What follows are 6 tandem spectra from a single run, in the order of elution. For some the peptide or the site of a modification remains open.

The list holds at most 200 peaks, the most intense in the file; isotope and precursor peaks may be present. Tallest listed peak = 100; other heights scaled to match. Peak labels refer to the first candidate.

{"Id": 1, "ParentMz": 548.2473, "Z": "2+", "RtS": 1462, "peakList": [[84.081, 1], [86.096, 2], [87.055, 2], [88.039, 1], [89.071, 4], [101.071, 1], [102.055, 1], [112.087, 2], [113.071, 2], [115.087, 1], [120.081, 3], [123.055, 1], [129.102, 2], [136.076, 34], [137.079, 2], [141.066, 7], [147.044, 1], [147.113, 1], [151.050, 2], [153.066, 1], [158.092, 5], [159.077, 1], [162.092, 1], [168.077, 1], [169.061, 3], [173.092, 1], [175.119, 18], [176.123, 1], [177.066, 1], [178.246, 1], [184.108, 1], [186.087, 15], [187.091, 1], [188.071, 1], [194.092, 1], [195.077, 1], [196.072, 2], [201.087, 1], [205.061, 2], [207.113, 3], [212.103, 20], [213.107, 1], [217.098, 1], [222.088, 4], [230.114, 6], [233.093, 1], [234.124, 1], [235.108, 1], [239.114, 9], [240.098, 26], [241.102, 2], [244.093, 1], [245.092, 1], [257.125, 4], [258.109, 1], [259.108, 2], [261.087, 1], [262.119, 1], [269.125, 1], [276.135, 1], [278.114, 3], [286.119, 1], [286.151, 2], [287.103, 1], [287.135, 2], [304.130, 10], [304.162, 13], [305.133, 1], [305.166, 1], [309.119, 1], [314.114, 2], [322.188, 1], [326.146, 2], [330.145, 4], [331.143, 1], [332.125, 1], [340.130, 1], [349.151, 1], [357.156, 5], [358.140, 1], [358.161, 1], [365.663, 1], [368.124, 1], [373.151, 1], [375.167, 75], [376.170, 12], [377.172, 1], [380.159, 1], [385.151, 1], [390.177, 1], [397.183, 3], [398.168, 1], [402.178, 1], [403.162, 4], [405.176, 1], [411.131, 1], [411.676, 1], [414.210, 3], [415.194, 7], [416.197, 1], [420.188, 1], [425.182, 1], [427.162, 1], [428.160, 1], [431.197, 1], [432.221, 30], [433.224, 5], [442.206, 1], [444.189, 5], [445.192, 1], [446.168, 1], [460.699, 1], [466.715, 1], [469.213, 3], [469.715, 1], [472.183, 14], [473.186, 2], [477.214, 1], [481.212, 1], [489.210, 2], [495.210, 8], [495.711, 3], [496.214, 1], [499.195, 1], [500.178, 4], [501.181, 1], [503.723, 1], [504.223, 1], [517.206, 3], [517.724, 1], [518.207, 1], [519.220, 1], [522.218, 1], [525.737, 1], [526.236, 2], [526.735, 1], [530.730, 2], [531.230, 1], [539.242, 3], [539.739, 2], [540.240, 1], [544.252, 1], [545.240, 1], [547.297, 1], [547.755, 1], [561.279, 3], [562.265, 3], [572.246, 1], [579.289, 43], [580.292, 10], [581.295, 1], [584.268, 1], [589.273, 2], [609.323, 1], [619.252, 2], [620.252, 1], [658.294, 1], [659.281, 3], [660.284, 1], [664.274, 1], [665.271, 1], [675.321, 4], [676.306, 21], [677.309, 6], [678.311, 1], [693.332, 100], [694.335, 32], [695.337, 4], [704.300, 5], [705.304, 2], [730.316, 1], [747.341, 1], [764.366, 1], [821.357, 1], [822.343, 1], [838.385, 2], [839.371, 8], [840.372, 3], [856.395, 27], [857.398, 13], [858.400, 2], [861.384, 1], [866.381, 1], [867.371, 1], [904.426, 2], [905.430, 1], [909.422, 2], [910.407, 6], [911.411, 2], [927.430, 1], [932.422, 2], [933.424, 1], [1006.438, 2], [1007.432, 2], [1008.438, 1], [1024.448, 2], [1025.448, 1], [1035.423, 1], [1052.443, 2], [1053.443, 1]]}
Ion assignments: 175.119 y1 +R, 304.162 y2 +E, 432.221 y3 +Q, 579.289 y4 +F, 693.332 y5 +N, 856.395 y6 +Y, 927.430 y7 +A, 1024.448 y8 +N(-nh3), 169.061 b2 +AN(-nh3), 240.098 b3 +A, 403.162 b4 +Y, 517.206 b5 +N, 664.274 b6 +F, 158.092 y1-NH3, 286.151 y2-H2O, 287.135 y2-NH3, 414.210 y3-H2O, 415.194 y3-NH3, 561.279 y4-H2O, 562.265 y4-NH3, 675.321 y5-H2O, 676.306 y5-NH3, 838.385 y6-H2O, 839.371 y6-NH3, 420.188 y6-NH3^2, 909.422 y7-H2O, 910.407 y7-NH3, 1006.438 y8-H2O, 503.723 y8-H2O^2, 151.050 b2-H2O, 222.088 b3-H2O, 385.151 b4-H2O, 499.195 b5-H2O, 500.178 b5-NH3, 141.066 a2, 212.103 a3, 375.167 a4, 489.210 a5, 539.242 precursor-H2O^2, 207.113 int. AY-CO, 230.114 int. QE-CO, 234.124 int. NF-CO, 235.108 int. AY, 258.109 int. QE, 262.119 int. NF, 276.135 int. FQ, 278.114 int. YN, 332.125 int. N(-nh3)AY, 349.151 int. AYN, 390.177 int. NFQ, 405.176 int. FQE, 425.182 int. YNF, 446.168 int. N(-nh3)AYN, 519.220 int. NFQE, 87.055 imm(N), 101.071 imm(Q), 102.055 imm(E), 112.087 imm(R-NH3), 120.081 imm(F), 136.076 imm(Y), 137.079 imm(Y)+i, 176.123 y1+i, 213.107 a3+i, 241.102 b3+i, 305.166 y2+i, 376.170 a4+i, 377.172 a4+2i, 416.197 y3-NH3+i, 433.224 y3+i, 501.181 b5-NH3+i, 504.223 y8-H2O^2+i, 518.207 b5+i, 539.739 precursor-H2O^2+i, 540.240 precursor-H2O^2+2i, 580.292 y4+i, 581.295 y4+2i, 665.271 b6+i, 677.309 y5-NH3+i, 678.311 y5-NH3+2i, 694.335 y5+i, 695.337 y5+2i, 840.372 y6-NH3+i, 857.398 y6+i, 858.400 y6+2i, 911.411 y7-NH3+i, 1007.432 y8-H2O+i, 1008.438 y8-H2O+2i, 1025.448 y8+i
Assignment: AN(-nh3)AYNFQER
Conf.: speculative
Alternative assignments: ANAYN(-nh3)FQER - speculative

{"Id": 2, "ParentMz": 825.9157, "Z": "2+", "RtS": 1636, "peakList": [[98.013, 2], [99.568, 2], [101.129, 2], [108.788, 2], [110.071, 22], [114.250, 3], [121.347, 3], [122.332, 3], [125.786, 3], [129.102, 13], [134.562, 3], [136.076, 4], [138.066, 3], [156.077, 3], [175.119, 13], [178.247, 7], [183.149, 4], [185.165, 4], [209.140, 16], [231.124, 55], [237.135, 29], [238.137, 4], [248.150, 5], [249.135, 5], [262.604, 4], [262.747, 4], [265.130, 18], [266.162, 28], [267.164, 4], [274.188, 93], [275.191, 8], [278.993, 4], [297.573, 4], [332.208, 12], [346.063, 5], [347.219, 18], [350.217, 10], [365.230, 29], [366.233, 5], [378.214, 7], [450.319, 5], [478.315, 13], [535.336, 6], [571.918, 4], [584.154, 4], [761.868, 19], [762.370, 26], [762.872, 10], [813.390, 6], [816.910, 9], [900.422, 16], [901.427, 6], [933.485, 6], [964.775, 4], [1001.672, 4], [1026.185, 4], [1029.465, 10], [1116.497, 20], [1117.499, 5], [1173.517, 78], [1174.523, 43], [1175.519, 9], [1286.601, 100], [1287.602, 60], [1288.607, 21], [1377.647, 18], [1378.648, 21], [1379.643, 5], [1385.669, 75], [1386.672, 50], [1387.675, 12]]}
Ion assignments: 175.119 y1 +R, 274.188 y2 +V, 813.390 y7, 900.422 y8 +S, 1029.465 y9 +E, 1116.497 y10 +S, 1173.517 y11 +G, 1286.601 y12 +L, 1385.669 y13 +V, 761.868 y14^2 +H, 266.162 b2 +KH, 365.230 b3 +V, 478.315 b4 +L, 535.336 b5 +G, 1377.647 b13, 248.150 b2-H2O, 249.135 b2-NH3, 347.219 b3-H2O, 450.319 a4, 816.910 precursor-H2O^2, 209.140 int. HV-CO, 237.135 int. HV, 350.217 int. HVL, 110.071 imm(H), 136.076 imm(Y), 238.137 int. HV+i, 267.164 b2+i, 275.191 y2+i, 366.233 b3+i, 762.370 y14^2+i, 762.872 y14^2+2i, 901.427 y8+i, 1117.499 y10+i, 1174.523 y11+i, 1175.519 y11+2i, 1287.602 y12+i, 1288.607 y12+2i, 1378.648 b13+i, 1379.643 b13+2i, 1386.672 y13+i, 1387.675 y13+2i
Assignment: KHVLGSESYGGFDVR
Conf.: firm
Molecular formula: C73H111N21O23 | Explained intensity: 83% | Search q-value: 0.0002

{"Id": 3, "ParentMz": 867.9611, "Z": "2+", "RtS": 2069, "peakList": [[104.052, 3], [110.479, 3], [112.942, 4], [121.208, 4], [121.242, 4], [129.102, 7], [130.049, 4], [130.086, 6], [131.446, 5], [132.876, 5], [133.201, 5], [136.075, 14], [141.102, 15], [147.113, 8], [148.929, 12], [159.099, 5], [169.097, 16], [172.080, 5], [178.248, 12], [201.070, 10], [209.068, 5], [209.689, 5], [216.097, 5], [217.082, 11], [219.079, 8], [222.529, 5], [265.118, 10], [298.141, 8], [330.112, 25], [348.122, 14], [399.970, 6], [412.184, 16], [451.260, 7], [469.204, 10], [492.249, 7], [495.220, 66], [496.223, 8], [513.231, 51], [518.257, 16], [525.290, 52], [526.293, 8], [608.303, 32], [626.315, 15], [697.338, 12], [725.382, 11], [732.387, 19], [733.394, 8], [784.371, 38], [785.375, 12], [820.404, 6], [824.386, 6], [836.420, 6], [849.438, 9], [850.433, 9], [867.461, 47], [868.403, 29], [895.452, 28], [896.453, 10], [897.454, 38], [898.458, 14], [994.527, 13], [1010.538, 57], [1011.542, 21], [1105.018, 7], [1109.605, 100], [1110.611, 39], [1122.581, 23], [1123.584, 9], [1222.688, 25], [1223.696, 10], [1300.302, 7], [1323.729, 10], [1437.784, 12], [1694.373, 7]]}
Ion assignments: 525.290 y4, 697.338 y6 +GD, 784.371 y7 +S, 897.454 y8 +I, 1010.538 y9 +I, 1109.605 y10 +V, 1222.688 y11 +I, 1323.729 y12 +T, 1437.784 y13 +N, 169.097 b2 +(+26)-AA, 298.141 b3 +E, 412.184 b4 +N, 513.231 b5 +T, 626.315 b6 +I, 725.382 b7 +V, 495.220 b5-H2O, 608.303 b6-H2O, 141.102 a2, 216.097 int. NT, 496.223 b5-H2O+i, 526.293 y4+i, 785.375 y7+i, 898.458 y8+i, 1011.542 y9+i, 1110.611 y10+i, 1223.696 y11+i
Assignment: (+26)-AAENTIVIISGDHNVR
Conf.: good
Explained intensity: 58% | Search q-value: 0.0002

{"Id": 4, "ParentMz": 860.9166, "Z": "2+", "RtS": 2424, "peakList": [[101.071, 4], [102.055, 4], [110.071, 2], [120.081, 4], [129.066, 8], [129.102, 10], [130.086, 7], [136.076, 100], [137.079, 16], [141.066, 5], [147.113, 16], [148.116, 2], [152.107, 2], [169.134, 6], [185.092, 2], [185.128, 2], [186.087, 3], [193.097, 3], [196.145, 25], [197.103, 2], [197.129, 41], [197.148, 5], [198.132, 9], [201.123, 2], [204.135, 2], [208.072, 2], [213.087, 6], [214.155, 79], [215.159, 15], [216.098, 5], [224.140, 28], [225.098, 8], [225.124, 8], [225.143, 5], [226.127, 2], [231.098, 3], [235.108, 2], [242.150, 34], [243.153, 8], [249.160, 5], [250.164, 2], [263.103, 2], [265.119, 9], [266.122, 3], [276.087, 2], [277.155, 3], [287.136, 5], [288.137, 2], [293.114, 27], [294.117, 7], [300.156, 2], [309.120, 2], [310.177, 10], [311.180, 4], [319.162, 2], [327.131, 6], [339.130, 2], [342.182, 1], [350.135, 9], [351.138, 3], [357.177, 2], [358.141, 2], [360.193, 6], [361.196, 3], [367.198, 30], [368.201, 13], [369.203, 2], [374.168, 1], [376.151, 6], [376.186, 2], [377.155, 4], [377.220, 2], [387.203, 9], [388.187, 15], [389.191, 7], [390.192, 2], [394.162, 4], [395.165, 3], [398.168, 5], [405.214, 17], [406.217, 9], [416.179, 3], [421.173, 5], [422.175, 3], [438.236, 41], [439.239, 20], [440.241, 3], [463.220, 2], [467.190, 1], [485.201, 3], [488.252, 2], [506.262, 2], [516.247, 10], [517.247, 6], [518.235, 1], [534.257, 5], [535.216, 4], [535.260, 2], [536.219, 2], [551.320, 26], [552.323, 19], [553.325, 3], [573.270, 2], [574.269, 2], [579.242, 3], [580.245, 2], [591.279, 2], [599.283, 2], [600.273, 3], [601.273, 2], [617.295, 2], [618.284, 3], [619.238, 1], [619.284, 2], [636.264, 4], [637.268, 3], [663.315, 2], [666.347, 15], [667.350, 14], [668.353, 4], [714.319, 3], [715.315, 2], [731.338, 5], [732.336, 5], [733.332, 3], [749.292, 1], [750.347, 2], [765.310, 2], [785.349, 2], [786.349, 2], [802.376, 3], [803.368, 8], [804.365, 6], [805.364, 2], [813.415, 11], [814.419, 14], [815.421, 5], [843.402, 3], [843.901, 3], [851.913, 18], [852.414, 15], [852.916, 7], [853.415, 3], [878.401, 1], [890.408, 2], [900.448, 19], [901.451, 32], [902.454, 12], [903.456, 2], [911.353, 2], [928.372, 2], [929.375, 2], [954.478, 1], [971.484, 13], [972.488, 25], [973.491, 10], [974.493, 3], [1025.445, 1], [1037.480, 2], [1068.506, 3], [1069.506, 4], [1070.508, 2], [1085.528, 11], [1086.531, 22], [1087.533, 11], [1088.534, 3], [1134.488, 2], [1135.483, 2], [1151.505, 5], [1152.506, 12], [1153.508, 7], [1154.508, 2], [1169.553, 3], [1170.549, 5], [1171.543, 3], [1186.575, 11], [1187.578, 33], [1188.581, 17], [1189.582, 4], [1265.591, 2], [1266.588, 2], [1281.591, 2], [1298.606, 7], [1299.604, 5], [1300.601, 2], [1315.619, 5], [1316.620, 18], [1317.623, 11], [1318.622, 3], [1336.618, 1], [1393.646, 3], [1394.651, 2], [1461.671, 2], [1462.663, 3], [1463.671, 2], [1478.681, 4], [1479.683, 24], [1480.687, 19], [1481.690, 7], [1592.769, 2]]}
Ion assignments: 147.113 y1 +K, 901.451 y7, 972.488 y8 +A, 1086.531 y9 +N, 1187.578 y10 +T, 1316.620 y11 +E, 1479.683 y12 +Y, 1592.769 y13 +L, 242.150 b2 +QL, 405.214 b3 +Y, 534.257 b4 +E, 129.102 y1-H2O, 130.086 y1-NH3, 954.478 y8-H2O, 1069.506 y9-NH3, 1170.549 y10-NH3, 1298.606 y11-H2O, 1461.671 y12-H2O, 1462.663 y12-NH3, 224.140 b2-H2O, 225.124 b2-NH3, 387.203 b3-H2O, 388.187 b3-NH3, 516.247 b4-H2O, 617.295 b5-H2O, 731.338 b6-H2O, 802.376 b7-H2O, 101.071 a1, 214.155 a2, 377.220 a3, 506.262 a4, 851.913 precursor-H2O^2, 186.087 int. NA, 213.087 int. ET-H2O, 216.098 int. TN, 231.098 int. ET, 249.160 int. LY-CO, 265.119 int. YE-CO, 266.122 int. AH(cam), 277.155 int. LY, 287.136 int. TNA, 293.114 int. YE, 300.156 int. EIG, 376.151 int. YET-H2O, 394.162 int. YET, 416.179 int. ETNA, 102.055 imm(E), 110.071 imm(H), 120.081 imm(F), 136.076 imm(Y), 137.079 imm(Y)+i, 148.116 y1+i, 215.159 a2+i, 225.143 b2-H2O+i, 226.127 b2-NH3+i, 243.153 b2+i, 250.164 int. LY-CO+i, 288.137 int. TNA+i, 294.117 int. YE+i, 389.191 b3-NH3+i, 390.192 b3-NH3+2i, 406.217 b3+i, 517.247 b4-H2O+i, 535.260 b4+i, 852.414 precursor-H2O^2+i, 852.916 precursor-H2O^2+2i, 853.415 precursor-H2O^2+3i, 902.454 y7+i, 903.456 y7+2i, 973.491 y8+i, 974.493 y8+2i, 1070.508 y9-NH3+i, 1087.533 y9+i, 1088.534 y9+2i, 1171.543 y10-NH3+i, 1188.581 y10+i, 1189.582 y10+2i, 1299.604 y11-H2O+i, 1300.601 y11-H2O+2i, 1317.623 y11+i, 1318.622 y11+2i, 1463.671 y12-NH3+i, 1480.687 y12+i, 1481.690 y12+2i
Assignment: QLYETNAH(cam)FEIGNK
Conf.: fair

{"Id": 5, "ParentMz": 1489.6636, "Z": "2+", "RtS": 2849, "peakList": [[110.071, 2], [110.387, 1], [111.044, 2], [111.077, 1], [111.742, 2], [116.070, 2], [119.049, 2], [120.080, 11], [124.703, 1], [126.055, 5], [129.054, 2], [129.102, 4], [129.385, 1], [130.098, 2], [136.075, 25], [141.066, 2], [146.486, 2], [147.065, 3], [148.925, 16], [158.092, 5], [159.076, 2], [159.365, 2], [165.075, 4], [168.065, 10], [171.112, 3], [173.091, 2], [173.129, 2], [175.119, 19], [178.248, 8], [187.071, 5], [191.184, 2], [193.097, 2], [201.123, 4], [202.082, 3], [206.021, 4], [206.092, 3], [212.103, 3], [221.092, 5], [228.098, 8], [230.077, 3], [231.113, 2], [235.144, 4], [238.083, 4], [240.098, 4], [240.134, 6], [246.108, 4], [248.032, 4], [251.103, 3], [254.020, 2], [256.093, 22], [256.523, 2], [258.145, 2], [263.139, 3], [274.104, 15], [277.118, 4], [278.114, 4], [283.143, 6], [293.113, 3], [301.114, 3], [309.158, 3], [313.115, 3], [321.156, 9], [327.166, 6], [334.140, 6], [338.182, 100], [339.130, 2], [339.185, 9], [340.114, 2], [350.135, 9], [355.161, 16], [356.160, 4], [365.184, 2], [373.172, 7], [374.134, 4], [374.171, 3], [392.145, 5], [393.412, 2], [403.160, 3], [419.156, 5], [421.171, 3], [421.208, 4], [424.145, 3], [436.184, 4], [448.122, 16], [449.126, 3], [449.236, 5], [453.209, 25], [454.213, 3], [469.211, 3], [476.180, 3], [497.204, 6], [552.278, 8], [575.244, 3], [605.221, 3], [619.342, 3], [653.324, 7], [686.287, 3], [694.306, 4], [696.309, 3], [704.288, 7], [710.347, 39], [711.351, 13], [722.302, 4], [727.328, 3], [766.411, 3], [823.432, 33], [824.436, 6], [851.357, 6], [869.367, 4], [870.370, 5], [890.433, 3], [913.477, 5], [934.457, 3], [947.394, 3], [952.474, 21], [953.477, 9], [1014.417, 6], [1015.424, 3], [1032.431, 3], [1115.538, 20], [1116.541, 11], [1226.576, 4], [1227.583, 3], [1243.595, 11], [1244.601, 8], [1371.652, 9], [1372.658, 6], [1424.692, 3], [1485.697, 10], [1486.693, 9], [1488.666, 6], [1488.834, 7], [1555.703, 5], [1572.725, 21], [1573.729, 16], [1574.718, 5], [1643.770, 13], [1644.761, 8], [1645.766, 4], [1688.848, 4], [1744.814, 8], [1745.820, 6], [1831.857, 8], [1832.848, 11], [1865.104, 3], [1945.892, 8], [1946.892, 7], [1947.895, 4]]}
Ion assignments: 175.119 y1 +R, 338.182 y2 +Y, 453.209 y3 +D, 552.278 y4 +V, 653.324 y5 +T, 710.347 y6 +G, 823.432 y7 +L, 952.474 y8 +E, 1115.538 y9 +Y, 1243.595 y10 +Q, 1371.652 y11 +Q, 1485.697 y12 +N, 1572.725 y13 +S, 1643.770 y14 +A, 1744.814 y15 +T, 1831.857 y16 +S, 1945.892 y17 +N, 274.104 b3 +DGT, 373.172 b4 +V, 722.302 b7 +YGE, 869.367 b8 +F, 1032.431 b9 +Y, 158.092 y1-NH3, 321.156 y2-NH3, 436.184 y3-NH3, 934.457 y8-H2O, 1226.576 y10-NH3, 1555.703 y13-NH3, 256.093 b3-H2O, 355.161 b4-H2O, 575.244 b6-H2O, 704.288 b7-H2O, 851.357 b8-H2O, 1014.417 b9-H2O, 246.108 a3, 694.306 a7, 141.066 int. GT-H2O, 159.076 int. GT, 171.112 int. LG, 173.091 int. TA, 173.129 int. TV-CO, 187.071 int. GE, 193.097 int. YG-CO, 201.123 int. TV, 202.082 int. NS, 221.092 int. YG, 235.144 int. VY-CO, 240.134 int. GTV-H2O, 258.145 int. GTV, 263.139 int. VY, 277.118 int. EF, 278.114 int. YN, 293.113 int. YE, 334.140 int. GEF, 350.135 int. YGE, 403.160 int. QYE-H2O, 421.171 int. QYE, 421.208 int. GTVY, 497.204 int. YGEF, 120.080 imm(F), 136.075 imm(Y), 339.185 y2+i, 454.213 y3+i, 711.351 y6+i, 824.436 y7+i, 870.370 b8+i, 953.477 y8+i, 1015.424 b9-H2O+i, 1116.541 y9+i, 1227.583 y10-NH3+i, 1244.601 y10+i, 1372.658 y11+i, 1486.693 y12+i, 1573.729 y13+i, 1644.761 y14+i, 1645.766 y14+2i, 1745.820 y15+i, 1832.848 y16+i, 1946.892 y17+i, 1947.895 y17+2i
Assignment: DGTVYGEFYNSTASNQQYELGTVDYR via the M+1 peak
Conf.: firm
Molecular formula: C130H185N33O48 | Explained intensity: 75% | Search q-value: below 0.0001

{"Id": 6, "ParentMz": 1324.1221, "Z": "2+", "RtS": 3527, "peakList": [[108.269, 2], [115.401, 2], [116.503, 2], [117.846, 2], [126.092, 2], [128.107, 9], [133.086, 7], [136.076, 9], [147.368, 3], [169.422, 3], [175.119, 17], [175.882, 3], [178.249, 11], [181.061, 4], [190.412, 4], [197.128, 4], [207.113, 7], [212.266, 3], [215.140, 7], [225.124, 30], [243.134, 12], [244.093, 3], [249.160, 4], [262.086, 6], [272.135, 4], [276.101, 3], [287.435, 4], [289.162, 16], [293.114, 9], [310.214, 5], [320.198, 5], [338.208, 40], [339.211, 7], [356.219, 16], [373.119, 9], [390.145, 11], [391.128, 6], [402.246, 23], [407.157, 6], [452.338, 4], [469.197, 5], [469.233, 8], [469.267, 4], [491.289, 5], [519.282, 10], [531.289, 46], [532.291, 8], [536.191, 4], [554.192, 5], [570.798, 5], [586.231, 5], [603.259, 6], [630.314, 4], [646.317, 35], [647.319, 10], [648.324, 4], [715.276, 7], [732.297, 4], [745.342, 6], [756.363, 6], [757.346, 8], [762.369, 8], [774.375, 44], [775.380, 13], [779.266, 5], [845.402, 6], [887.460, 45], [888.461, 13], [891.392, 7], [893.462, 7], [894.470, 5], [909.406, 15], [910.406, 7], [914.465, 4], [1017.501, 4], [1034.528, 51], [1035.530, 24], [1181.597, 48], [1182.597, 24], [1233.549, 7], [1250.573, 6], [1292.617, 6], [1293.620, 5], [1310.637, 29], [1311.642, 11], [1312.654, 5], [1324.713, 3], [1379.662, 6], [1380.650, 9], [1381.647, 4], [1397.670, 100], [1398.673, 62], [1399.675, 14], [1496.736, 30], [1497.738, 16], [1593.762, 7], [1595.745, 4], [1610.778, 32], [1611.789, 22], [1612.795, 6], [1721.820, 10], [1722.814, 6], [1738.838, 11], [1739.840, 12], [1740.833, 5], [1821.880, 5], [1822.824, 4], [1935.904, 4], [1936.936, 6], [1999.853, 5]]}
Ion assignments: 175.119 y1 +R, 289.162 y2 +N, 402.246 y3 +L, 531.289 y4 +E, 646.317 y5 +D, 774.375 y6 +Q, 887.460 y7 +L, 1034.528 y8 +F, 1181.597 y9 +F, 1310.637 y10 +E, 1397.670 y11 +S, 1496.736 y12 +V, 1610.778 y13 +N, 1738.838 y14 +Q, 243.134 b2 +(ac)-LS, 356.219 b3 +L, 519.282 b4 +Y, 762.369 b6 +EN, 909.406 b7 +M(ox), 1250.573 b10 +QNV, 272.135 y2-NH3, 756.363 y6-H2O, 757.346 y6-NH3, 1017.501 y8-NH3, 1292.617 y10-H2O, 1379.662 y11-H2O, 1380.650 y11-NH3, 1593.762 y13-NH3, 1721.820 y14-NH3, 1821.880 y15-CH4SO, 225.124 b2-H2O, 338.208 b3-H2O, 630.314 b5-H2O, 745.342 b6-NH3, 845.402 b7-CH4SO, 891.392 b7-H2O, 1233.549 b10-NH3, 128.107 a1, 215.140 a2, 491.289 a4, 244.093 int. EN, 262.086 int. NM(ox), 276.101 int. M(ox)Q, 293.114 int. YE, 373.119 int. ENM(ox)-H2O, 390.145 int. NM(ox)Q, 391.128 int. ENM(ox), 407.157 int. YEN, 554.192 int. YENM(ox), 136.076 imm(Y), 339.211 b3-H2O+i, 532.291 y4+i, 647.319 y5+i, 648.324 y5+2i, 775.380 y6+i, 888.461 y7+i, 910.406 b7+i, 1035.530 y8+i, 1182.597 y9+i, 1293.620 y10-H2O+i, 1311.642 y10+i, 1312.654 y10+2i, 1381.647 y11-NH3+i, 1398.673 y11+i, 1399.675 y11+2i, 1497.738 y12+i, 1611.789 y13+i, 1612.795 y13+2i, 1722.814 y14-NH3+i, 1739.840 y14+i, 1740.833 y14+2i
Assignment: (ac)-LSLYENM(ox)QNVSEFFLQDELNR
Conf.: fair

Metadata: Origin (species): Prevotella intermedia ATCC 25611 = DSM 20706. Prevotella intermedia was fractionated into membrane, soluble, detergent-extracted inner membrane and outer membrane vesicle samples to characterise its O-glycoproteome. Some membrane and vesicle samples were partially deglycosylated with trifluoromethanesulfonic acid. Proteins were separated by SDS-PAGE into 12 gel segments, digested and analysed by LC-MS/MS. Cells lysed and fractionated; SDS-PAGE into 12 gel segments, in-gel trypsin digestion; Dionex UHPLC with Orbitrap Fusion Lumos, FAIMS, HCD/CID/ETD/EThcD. Sample conditions: strain: ATCC 25611. Digestion was done with trypsin. Measured on Orbitrap Fusion Lumos.